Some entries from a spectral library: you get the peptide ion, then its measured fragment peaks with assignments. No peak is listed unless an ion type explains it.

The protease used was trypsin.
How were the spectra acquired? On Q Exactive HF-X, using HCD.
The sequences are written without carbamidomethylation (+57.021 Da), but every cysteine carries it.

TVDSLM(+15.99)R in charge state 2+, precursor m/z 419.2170
173.131;1000 [a2]
573.308;484 [y5-CH4SO]
637.306;419 [y5]
175.122;162 [y1]
201.126;162 [b2]
458.280;78 [y4-CH4SO]
158.095;26 [y1-NH3]
316.154;23 [b3]
736.373;23 [y6]
104.055;23 [imm(M)]
112.089;22 [imm(R-NH3)]
619.295;21 [y5-H2O]
Probability correct: 98%

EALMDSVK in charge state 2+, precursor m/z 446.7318
579.289;1000 [y5]
147.115;479 [y1]
246.185;399 [y2]
129.104;333 [y1-H2O]
692.375;330 [y6]
173.095;326 [a2]
104.055;314 [imm(M)]
333.218;314 [y3]
296.166;235 [b3-H2O]
201.090;214 [b2]
130.088;209 [y1-NH3]
183.079;199 [b2-H2O]
102.057;185 [a1]
346.691;93 [y6^2+]
316.102;80 [internal MDS-H2O]
334.113;79 [internal MDS]
Probability correct: 95%